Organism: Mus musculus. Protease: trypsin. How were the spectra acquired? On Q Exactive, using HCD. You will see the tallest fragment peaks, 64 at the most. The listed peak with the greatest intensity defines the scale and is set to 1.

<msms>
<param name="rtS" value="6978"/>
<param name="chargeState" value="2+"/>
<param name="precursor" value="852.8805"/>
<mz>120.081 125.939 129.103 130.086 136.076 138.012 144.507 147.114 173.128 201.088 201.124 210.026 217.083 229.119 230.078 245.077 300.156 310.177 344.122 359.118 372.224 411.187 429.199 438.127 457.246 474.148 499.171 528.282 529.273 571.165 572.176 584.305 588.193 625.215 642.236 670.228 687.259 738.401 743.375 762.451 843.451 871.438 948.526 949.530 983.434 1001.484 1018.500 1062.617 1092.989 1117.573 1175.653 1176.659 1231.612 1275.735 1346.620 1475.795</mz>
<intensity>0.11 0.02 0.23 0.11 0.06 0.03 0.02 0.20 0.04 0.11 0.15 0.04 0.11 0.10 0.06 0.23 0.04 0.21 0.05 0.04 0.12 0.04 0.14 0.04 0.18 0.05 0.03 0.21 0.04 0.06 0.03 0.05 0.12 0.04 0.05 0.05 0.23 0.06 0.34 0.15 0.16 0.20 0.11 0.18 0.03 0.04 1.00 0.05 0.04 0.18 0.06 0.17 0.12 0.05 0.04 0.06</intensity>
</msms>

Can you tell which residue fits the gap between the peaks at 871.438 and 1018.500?
The gap is 147.062, which matches phenylalanine (F), residue mass 147.068.

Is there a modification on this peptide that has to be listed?
The answer is no.

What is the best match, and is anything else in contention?
DENDNVFQSQAFYK
How sure: 99%

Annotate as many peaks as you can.
* 120.081 = imm(F)
* 129.103 = y1-H2O
* 130.086 = y1-NH3
* 136.076 = imm(Y)
* 147.114 = y1
* 217.083 = a2
* 230.078 = ND internal
* 245.077 = b2
* 310.177 = y2
* 344.122 = NDN internal
* 359.118 = b3
* 457.246 = y3
* 474.148 = b4
* 528.282 = y4
* 571.165 = b5-NH3
* 588.193 = b5
* 670.228 = b6-NH3
* 687.259 = b6
* 743.375 = y6
* 871.438 = y7
* 1001.484 = y8-NH3
* 1018.500 = y8
* 1117.573 = y9
* 1231.612 = y10
Probably mixed in: EVAEVNLWGTVRTTK, 2+, precursor 851.96. Ions: b2 229.119, b3 300.156, b4 429.199, y7 762.451, y8 948.526, y10 1175.653